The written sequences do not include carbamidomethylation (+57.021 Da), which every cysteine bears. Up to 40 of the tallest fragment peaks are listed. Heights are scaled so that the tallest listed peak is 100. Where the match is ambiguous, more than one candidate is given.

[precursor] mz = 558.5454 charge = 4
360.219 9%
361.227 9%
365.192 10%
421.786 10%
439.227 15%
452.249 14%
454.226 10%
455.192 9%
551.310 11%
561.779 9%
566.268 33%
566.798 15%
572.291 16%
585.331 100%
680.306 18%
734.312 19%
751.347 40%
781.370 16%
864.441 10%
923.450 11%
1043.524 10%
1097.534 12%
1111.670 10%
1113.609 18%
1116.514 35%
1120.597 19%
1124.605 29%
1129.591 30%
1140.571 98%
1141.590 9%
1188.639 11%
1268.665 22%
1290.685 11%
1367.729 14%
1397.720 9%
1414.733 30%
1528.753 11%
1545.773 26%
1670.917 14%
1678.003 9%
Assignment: INHSNNAIVKPPEMTPQAAAK
Certainty: secure, 99%
PTMs: none
Formula: C96H159N29O30S
Theoretical neutral mass: 2230.1528 Da
Backbone bonds with an ion: 12 of 20
Precursor neutral mass: 2230.152 Da
Stretches of unproven order: I1-H3, S4-N5, P12-E13, P16-Q17, A18-K21
Ions assigned:
- y4+, 360.219
- y6+, 585.331
- y10+, 1043.524
- y11+, 1140.571
- y12+, 1268.665
- y13+, 1367.729
- b3+, 365.192
- b5+, 566.268
- b6+, 680.306
- b7+, 751.347
- b8+, 864.441
- b11+, 1188.639
- b13+, 1414.733
- b14+, 1545.773
- y11-H2O++, 561.779
- b7-NH3+, 734.312
- b13-NH3+, 1397.720
- b14-NH3+, 1528.753
- int PQAAA, 439.227
- int KPPE, 452.249
- int PPEM, 455.192

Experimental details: Species: Mus musculus. The protein sample was treated with trypsin for digestion. Mass spectrometer used: timsTOF Pro 2. Peaks come from MaxQuant's processed lists, in which most multiply charged fragments are given as 1+.